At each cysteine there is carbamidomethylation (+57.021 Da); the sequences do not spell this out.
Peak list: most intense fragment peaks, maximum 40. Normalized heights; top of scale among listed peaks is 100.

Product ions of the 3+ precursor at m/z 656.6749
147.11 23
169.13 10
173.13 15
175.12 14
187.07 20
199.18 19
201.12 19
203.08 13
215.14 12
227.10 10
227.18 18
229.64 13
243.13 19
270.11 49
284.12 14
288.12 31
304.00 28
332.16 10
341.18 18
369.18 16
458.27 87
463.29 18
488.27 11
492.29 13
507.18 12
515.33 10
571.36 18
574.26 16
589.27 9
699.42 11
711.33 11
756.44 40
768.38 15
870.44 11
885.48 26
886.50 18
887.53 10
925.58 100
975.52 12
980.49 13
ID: AMIEEIGPELEGQIPVSR [90%]
Mods: none
Molecular formula: C85H142N22O29S
Precursor mass error: -0.3 ppm
Bonds covered: 8 of 17
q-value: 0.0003
Neutral mass: 1967.003 Da
Fragment annotation:
147.11 23 unassigned
169.13 10 unassigned
173.13 15 unassigned
175.12 14 y1
187.07 20 unassigned
199.18 19 unassigned
201.12 19 unassigned
203.08 13 b2
215.14 12 unassigned
227.10 10 unassigned
227.18 18 unassigned
229.64 13 y4++
243.13 19 unassigned
270.11 49 unassigned
284.12 14 internal GPE
288.12 31 unassigned
304.00 28 unassigned
332.16 10 unassigned
341.18 18 unassigned
369.18 16 unassigned
458.27 87 y4
463.29 18 unassigned
488.27 11 unassigned
492.29 13 unassigned
507.18 12 unassigned
515.33 10 unassigned
571.36 18 y5
574.26 16 b5
589.27 9 unassigned
699.42 11 y6
711.33 11 unassigned
756.44 40 y7
768.38 15 unassigned
870.44 11 unassigned
885.48 26 y8
886.50 18 unassigned
887.53 10 unassigned
925.58 100 unassigned
975.52 12 unassigned
980.49 13 unassigned

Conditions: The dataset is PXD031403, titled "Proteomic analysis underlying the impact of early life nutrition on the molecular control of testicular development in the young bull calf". The sample originates from Bos taurus. Recorded for this sample: material: testes parenchyma. Proteins were cut into peptides with trypsin. Acquisition: HCD on Q Exactive.